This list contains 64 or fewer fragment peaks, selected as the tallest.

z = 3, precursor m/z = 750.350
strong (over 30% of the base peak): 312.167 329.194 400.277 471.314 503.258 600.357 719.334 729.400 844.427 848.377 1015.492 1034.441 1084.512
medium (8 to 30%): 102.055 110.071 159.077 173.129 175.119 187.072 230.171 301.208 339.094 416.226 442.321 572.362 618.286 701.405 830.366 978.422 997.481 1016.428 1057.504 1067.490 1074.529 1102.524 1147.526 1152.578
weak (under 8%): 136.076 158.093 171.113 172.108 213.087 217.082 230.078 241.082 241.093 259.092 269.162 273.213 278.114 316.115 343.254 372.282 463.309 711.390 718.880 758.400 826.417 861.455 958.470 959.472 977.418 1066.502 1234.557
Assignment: (tmt)-AVAEEDNGSIGEETDSSPGR
Confidence: 99%
Modifications: a TMT 6/10/11-plex tag on the N-terminus
Molecular formula: C87[13C]4H146N25[15N]O40
Theoretical neutral mass: 2248.0294 Da
Share of listed intensity explained: 88%
From protein: Stromal interaction molecule 1 (STIM1, Q13586)
Taxon: Homo sapiens
Ions assigned: 102.06 [imm(E)] | 158.09 [y1-NH3] | 159.08 [internal GE-CO] | 171.11 [internal VA] | 175.12 [y1] | 187.07 [internal GE] | 217.08 [internal TD] | 230.08 [internal DN] | 230.17 [intact tag] | 241.08 [internal EE-H2O] | 259.09 [internal EE] | 273.21 [a1] | 301.21 [b1] | 312.17 [y3-NH3] | 316.12 [internal GEE] | 329.19 [y3] | 372.28 [a2] | 400.28 [b2] | 416.23 [y4] | 471.31 [b3] | 503.26 [y5] | 572.36 [a4] | 600.36 [b4] | 618.29 [y6] | 701.41 [a5] | 711.39 [b5-H2O] | 719.33 [y7] | 729.40 [b5] | 826.42 [b6-H2O] | 830.37 [y8-H2O] | 844.43 [b6] | 848.38 [y8] | 958.47 [b7] | 959.47 [b7 M+1] | 977.42 [y9] | 997.48 [b8-H2O] | 1015.49 [b8] | 1016.43 [y10-H2O] | 1034.44 [y10] | 1074.53 [a9] | 1084.51 [b9-H2O] | 1102.52 [b9] | 1147.53 [y11] | 1234.56 [y12]

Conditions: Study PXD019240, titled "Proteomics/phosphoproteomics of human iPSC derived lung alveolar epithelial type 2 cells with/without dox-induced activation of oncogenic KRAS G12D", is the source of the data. The sample originates from Homo sapiens. The sample: strain: iPSC line with NKX2-1 GFP and SFTPC tdTomato reporters; material: iPSC-derived alveolar epithelial type 2 cells; genotype: doxycycline-inducible KRAS G12D in AAVS1; extract: whole proteome; tmt mix: doxycycline vs vehicle. The peptides come from proteins digested with trypsin. Instrument of acquisition: Q Exactive HF-X. These are deconvoluted peaks, so an ion of higher charge, the precursor included, can appear at its 1+ m/z.